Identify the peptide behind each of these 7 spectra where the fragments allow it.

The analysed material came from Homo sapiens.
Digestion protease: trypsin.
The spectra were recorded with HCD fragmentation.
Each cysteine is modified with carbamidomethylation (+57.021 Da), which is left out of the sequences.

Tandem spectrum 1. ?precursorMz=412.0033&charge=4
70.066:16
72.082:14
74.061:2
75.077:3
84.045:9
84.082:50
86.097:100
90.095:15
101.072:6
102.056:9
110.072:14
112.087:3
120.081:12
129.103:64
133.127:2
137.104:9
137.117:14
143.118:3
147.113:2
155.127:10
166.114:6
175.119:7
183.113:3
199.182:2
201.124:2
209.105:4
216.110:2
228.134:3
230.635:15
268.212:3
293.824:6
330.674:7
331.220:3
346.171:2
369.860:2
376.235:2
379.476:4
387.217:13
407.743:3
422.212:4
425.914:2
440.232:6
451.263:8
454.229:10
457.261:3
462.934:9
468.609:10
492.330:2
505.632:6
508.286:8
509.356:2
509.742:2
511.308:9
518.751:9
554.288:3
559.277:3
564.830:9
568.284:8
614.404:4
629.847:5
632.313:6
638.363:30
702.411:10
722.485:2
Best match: LKKFLNKLAEERR
Match probability: 99%
Monoisotopic mass: 1643.9835 Da
Cleavages seen: 11 of 12
Fragment matches:
ion	m/z
L/I immonium	86.097
K-NH3 immonium	84.082
y10++	638.363
y3++	230.635
y6++	387.217
F immonium	120.081
y11+++	468.609
y11++	702.411
E immonium	102.056
y12+++	511.308
y9++	564.830
E-H2O immonium	84.045
y8++	508.286
y7++	451.263
y1	175.119
y5++	330.674
y2++	166.114
y10-NH3++	629.847
R-NH3 immonium	112.087
y2	331.220
prec-NH3++++	407.743
LN internal	228.134
y10+++	425.914

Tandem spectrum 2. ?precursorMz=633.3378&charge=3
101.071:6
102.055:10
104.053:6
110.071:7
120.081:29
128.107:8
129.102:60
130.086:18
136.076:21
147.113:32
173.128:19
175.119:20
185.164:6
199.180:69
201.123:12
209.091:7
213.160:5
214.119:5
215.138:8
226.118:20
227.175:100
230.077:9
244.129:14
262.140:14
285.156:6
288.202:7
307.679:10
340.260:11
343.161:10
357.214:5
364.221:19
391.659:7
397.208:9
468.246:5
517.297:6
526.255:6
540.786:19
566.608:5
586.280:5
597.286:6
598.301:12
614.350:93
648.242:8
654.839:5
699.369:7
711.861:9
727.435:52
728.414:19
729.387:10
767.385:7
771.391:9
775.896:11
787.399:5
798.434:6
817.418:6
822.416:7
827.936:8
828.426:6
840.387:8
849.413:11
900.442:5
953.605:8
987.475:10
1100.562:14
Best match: DKLNN(deam)LVLFDKATYDK
Match probability: 65%
Close rivals: DKLN(deam)NLVLFDKATYDK [35%]
Positional isomers that this scan does not fully resolve.
Fragment matches (first sequence):
ion	m/z
y1-H2O	129.102
y1	147.113
F immonium	120.081
Y immonium	136.076
b2-H2O	226.118
y1-NH3	130.086
b2	244.129
y2	262.140
y9	1100.562
LNN(deam) internal	343.161
y8	987.475
y13++	771.391
y14++	827.936
b6	699.369
y5	597.286
y4	526.255
b7	798.434
b3	357.214
b5	586.280

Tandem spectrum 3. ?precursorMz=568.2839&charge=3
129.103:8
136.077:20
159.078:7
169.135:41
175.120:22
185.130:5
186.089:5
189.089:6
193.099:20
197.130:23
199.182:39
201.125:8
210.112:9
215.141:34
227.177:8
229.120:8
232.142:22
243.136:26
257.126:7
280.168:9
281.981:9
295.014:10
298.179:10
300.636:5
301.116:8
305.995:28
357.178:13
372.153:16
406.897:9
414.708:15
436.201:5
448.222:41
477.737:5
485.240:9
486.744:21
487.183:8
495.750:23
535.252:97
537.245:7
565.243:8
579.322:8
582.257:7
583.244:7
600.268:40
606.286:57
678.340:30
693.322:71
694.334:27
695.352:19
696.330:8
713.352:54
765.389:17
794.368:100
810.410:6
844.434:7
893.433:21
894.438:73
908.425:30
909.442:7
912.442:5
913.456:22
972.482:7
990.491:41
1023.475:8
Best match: LDN(deam)GQALPVTSASSEGR
Match probability: 95%
Monoisotopic mass: 1701.8170 Da
Cleavages seen: 11 of 16
Fragment matches:
ion	m/z
y8	794.368
y5	535.252
y7	693.322
y6	606.286
b7	713.352
y10	990.491
PV-CO internal	169.135
y4	448.222
b6	600.268
y10++	495.750
PV internal	197.130
y2	232.142
y1	175.120
y9	893.433
y10-H2O++	486.744
N(deam)GQA internal	372.153
PVT internal	298.179
PVT-H2O internal	280.168
b2	229.120
a2	201.125
b7-NH3	696.330
N(deam)GQ internal	301.116
GQA internal	257.126
y10-H2O	972.482
b6-NH3	583.244
b6-H2O	582.257
SA internal	159.078
TS internal	189.089
b8	810.410
GQ internal	186.089
AL internal	185.130

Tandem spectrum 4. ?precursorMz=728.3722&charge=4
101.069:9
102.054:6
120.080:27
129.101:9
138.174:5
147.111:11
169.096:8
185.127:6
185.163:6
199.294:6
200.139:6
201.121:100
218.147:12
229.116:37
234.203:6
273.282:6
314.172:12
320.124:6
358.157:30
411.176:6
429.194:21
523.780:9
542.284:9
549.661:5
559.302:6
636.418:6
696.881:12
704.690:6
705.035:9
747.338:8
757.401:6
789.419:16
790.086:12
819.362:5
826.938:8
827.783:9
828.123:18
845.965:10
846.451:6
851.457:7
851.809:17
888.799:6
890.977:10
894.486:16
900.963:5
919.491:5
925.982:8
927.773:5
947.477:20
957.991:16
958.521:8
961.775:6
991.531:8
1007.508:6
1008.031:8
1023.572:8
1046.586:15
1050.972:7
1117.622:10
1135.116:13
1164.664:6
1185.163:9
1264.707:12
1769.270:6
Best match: DLEALVTDKSFIGQQ(deam)FAVGSHVYSVAK
Match probability: 30%
Close rivals: DLEALVTDKSFIGQ(deam)QFAVGSHVYSVAK [30%]; DLEALVTDKSFIGQQFAVGSHVYSVAK as its M+1 isotope [30%]
Fragment matches (first sequence):
ion	m/z
a2	201.121
b2	229.116
b3	358.157
F immonium	120.080
b4	429.194
y9	947.477
y2	218.147
y1	147.111
y11	1117.622
y1-H2O	129.101
y10++	523.780
b5	542.284
Q immonium	101.069
E immonium	102.054
y16++	846.451
AL internal	185.127
y21+++	757.401
y11++	559.302
b4-H2O	411.176
y2-H2O	200.139

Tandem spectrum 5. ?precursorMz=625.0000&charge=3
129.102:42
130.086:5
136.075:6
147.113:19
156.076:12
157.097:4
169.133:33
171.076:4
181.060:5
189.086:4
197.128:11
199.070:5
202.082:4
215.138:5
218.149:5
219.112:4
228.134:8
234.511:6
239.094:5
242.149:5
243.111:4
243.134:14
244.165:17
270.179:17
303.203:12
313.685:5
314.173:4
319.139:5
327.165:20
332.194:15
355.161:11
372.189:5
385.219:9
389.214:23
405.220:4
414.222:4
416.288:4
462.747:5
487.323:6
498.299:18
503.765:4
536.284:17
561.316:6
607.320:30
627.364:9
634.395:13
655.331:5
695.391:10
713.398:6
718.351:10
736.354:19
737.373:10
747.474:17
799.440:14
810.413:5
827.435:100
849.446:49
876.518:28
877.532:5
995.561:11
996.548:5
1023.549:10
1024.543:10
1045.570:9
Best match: DRLLQSNPVLEAFGNAK as its M+1 isotope
Match probability: 90%
Monoisotopic mass: 1870.9901 Da
Cleavages seen: 14 of 16
Fragment matches:
ion	m/z
b7	827.435
y8	849.446
y1-H2O	129.102
PV-CO internal	169.133
y6	607.320
y4	389.214
y7	736.354
y1	147.113
b4	498.299
y5	536.284
y3	332.194
LE internal	243.134
a7	799.440
a9	995.561
PV internal	197.128
b6-H2O	695.391
y7-H2O	718.351
b9	1023.549
y10	1045.570
b3	385.219
b6	713.398
b7-NH3	810.413
b8++	462.747
y1-NH3	130.086
LQ internal	242.149
y4-NH3	372.189
y2	218.149
b5++	313.685
FGN internal	319.139
LE-CO internal	215.138
SN internal	202.082
b9-NH3++	503.765
LEA internal	314.173
AF internal	219.112
b7++	414.222
GNA internal	243.111
b7-H2O++	405.220

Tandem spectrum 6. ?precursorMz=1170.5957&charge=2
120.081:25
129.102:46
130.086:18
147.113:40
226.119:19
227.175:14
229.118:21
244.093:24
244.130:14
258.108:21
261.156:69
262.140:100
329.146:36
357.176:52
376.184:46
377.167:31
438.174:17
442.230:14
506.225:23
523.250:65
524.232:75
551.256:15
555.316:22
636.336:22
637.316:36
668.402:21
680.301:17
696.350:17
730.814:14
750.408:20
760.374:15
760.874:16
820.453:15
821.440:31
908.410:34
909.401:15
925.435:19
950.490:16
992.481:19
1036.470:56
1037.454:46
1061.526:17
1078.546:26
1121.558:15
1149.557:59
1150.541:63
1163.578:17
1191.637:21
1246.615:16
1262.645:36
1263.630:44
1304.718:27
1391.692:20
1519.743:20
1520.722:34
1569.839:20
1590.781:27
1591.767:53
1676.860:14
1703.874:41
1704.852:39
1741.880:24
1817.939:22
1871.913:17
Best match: IDQLEGDHQLIQEALIFDN(deam)K
Match probability: 99%
Monoisotopic mass: 2339.1645 Da
Cleavages seen: 16 of 19
Fragment matches:
ion	m/z
y2	262.140
y4	524.232
b10	1149.557
b9	1036.470
b3	357.176
y1-H2O	129.102
b15	1703.874
y1	147.113
b11	1262.645
y5	637.316
QEA internal	329.146
b8	908.410
y7	821.440
y3	377.167
y11	1304.718
b14	1590.781
y9	1078.546
F immonium	120.081
DQ internal	244.093
y15	1741.880
y4-H2O	506.225
y10	1191.637
QE internal	258.108
b2	229.118
y6	750.408
y13	1569.839
b13	1519.743
y1-NH3	130.086
GDHQ internal	438.174
y9-NH3	1061.526
b13++ isotope	760.874
y8	950.490
b13++	760.374
a10	1121.558
LI internal	227.175
y2-H2O	244.130
IQEA internal	442.230

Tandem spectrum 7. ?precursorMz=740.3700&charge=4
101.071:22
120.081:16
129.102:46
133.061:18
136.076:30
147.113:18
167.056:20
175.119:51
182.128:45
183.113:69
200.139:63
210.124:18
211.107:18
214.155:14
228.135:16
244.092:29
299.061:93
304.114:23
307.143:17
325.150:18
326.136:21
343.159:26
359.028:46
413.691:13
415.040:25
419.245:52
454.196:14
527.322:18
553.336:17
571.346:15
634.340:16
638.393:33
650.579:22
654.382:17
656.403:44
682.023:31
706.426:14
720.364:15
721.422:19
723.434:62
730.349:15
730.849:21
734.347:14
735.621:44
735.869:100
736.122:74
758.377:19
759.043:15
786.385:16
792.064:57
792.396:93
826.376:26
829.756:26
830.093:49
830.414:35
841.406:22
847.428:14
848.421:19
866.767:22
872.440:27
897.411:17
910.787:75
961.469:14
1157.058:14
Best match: QVDQLTN(deam)DKARVEVERDNLAEDIMR
Match probability: 60%
Close rivals: QVDQ(deam)LTNDKARVEVERDNLAEDIMR [30%]
Positional isomers that this scan does not fully resolve.
Fragment matches (first sequence):
ion	m/z
prec-H2O++++	735.869
y20+++	792.396
prec-NH3++++	736.122
a2	200.139
y3	419.245
y1	175.119
y21+++	830.093
y7-NH3	830.414
y17+++	682.023
DQ internal	244.092
b3	343.159
a1	101.071
b3-NH3	326.136
y12++	730.849
b3-H2O	325.150
y3++	210.124
b2-NH3	211.107
b8-H2O	897.411
y13-H2O++	786.385
b2	228.135
y18+++	720.364
b4-NH3	454.196
y7	847.428
y6	734.347
y8	961.469